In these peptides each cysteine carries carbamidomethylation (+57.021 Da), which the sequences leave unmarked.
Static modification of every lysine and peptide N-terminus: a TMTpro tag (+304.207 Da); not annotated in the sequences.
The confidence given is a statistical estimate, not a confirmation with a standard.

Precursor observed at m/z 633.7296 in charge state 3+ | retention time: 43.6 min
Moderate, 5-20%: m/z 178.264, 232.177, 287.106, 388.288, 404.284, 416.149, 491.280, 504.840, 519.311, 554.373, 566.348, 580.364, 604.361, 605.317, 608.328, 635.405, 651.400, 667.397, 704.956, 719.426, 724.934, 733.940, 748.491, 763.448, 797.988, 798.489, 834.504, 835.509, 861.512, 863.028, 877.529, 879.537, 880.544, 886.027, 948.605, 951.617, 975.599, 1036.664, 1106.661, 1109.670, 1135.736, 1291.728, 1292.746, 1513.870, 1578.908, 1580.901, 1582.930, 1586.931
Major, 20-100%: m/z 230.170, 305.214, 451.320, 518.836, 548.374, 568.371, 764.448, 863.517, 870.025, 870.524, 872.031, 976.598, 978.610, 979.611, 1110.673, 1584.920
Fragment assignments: 764.448 [y4]; 451.320 [y1]; 568.371 [b5^2]; 518.836 [b4^2]; 863.517 [y5]; 305.214 [whole tag]; 724.934 [b8^2]; 491.280 [b2]; 1135.736 [b5]; 1036.664 [b4]; 604.361 [b3]; 566.348 [y2]; 704.956 [y7^2]; 667.397 [y3]
What it could be:
- GELKVPTDK (99%)
Mods: only the fixed ones
Elemental formula: C67[13C]21H150N14[15N]6O24
Monoisotopic mass: 1898.1658 Da
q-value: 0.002
From protein: Fumarate hydratase, mitochondrial (Fh, P97807)
Protein positions: 55-63
Measured neutral mass: 1898.167 Da
Termini: one end was not made by the enzyme
Residues whose order the peaks leave open: G1-E2

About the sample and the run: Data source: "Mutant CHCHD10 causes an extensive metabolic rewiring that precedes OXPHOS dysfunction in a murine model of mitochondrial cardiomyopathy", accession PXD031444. The sample comes from Mus musculus. Sample conditions: material: heart. Protease used: trypsin. MS instrument: Orbitrap Fusion Lumos | fragmentation: HCD.